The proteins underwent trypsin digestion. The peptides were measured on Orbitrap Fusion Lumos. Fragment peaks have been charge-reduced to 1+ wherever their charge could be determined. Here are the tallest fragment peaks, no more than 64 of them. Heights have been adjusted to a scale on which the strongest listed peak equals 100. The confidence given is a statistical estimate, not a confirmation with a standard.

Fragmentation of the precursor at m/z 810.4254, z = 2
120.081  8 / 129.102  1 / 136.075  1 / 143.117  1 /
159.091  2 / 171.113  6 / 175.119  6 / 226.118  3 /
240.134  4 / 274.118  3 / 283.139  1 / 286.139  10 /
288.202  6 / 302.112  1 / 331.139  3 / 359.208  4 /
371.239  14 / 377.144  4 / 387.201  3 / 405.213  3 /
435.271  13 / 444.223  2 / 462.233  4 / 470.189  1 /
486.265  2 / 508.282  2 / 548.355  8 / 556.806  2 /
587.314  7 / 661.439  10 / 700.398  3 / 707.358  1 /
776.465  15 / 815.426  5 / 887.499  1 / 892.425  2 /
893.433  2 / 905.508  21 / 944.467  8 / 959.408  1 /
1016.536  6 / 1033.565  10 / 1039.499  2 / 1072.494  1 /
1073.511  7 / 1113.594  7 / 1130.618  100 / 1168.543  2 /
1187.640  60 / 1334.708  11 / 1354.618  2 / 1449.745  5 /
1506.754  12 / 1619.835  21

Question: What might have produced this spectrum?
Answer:
1) IGS(fo)FGPQEDLLFLR 90%

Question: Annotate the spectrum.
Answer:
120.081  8 [F immonium] / 129.102  1 [?] / 136.075  1 [?] / 143.117  1 [a2] /
159.091  2 [?] / 171.113  6 [b2] / 175.119  6 [y1] / 226.118  3 [internal PQ] /
240.134  4 [?] / 274.118  3 [?] / 283.139  1 [internal GPQ] / 286.139  10 [b3] /
288.202  6 [y2] / 302.112  1 [?] / 331.139  3 [?] / 359.208  4 [?] /
371.239  14 [?] / 377.144  4 [internal GS(fo)FG] / 387.201  3 [?] / 405.213  3 [?] /
435.271  13 [y3] / 444.223  2 [?] / 462.233  4 [?] / 470.189  1 [internal PQED] /
486.265  2 [?] / 508.282  2 [y8-H2O^2] / 548.355  8 [y4] / 556.806  2 [y9-H2O^2] /
587.314  7 [?] / 661.439  10 [y5] / 700.398  3 [?] / 707.358  1 [?] /
776.465  15 [y6] / 815.426  5 [?] / 887.499  1 [y7-H2O] / 892.425  2 [?] /
893.433  2 [?] / 905.508  21 [y7] / 944.467  8 [?] / 959.408  1 [b9] /
1016.536  6 [y8-NH3] / 1033.565  10 [y8] / 1039.499  2 [?] / 1072.494  1 [b10] /
1073.511  7 [?] / 1113.594  7 [y9-NH3] / 1130.618  100 [y9] / 1168.543  2 [b11-NH3] /
1187.640  60 [y10] / 1334.708  11 [y11] / 1354.618  2 [?] / 1449.745  5 [y12] /
1506.754  12 [y13] / 1619.835  21 [parent]

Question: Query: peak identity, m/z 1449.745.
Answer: The m/z 1449.745 peak is y12, meaning the last 12 residues (SFGPQEDLLFLR), charge 1+.

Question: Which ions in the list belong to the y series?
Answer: y1, y2, y3, y4, y5, y6, y7, y8, y9, y10, y11, y12 and y13.

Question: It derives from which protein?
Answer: Acetyl-CoA carboxylase 1 (ACACA, Q13085), residues 1688 to 1701.